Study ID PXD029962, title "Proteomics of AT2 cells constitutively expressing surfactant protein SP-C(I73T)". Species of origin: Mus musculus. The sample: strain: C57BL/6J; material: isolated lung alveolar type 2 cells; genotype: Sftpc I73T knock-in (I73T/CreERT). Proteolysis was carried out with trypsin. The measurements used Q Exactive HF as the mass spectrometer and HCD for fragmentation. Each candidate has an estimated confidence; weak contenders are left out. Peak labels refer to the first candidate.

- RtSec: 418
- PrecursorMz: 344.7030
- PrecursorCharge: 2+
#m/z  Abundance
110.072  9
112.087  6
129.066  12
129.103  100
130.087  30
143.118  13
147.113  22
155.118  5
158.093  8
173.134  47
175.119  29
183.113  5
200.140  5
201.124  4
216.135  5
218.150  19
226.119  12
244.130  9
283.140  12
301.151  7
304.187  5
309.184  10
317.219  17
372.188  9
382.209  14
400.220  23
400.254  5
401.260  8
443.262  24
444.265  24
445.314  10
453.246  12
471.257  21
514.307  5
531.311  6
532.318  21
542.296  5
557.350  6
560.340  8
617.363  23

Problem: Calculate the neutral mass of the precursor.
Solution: 687.391 Da, from (m/z − 1.00728) × 2.

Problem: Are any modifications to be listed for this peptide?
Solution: No reportable modification.

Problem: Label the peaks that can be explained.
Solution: b2 129.066 | y1-18 129.103 | y1-17 130.087 | y1 147.113 | y2-18 200.140 | y2-17 201.124 | y2 218.150 | internal GDK 301.151 | y6(2+) 309.184 | y3 317.219 | b4 372.188 | internal GDKV 400.220 | a5 443.262 | y4 445.314 | b5-18 453.246 | b5 471.257 | b6 542.296 | y5 560.340 | y6 617.363

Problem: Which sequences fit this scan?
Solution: AGDKVAK
Estimated probability: 0.99
Next best: none close

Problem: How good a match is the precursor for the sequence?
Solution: That is an error of -0.1 ppm, since the calculated m/z is 344.7030.

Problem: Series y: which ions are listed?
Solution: y1, y2, y3, y4, y5 and y6.

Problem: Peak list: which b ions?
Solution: b2, b4, b5 and b6.

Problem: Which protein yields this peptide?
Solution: Pyruvate carboxylase, mitochondrial (Pc, Q05920), residues 1127 to 1133 (other genes whose proteins hold it: 1).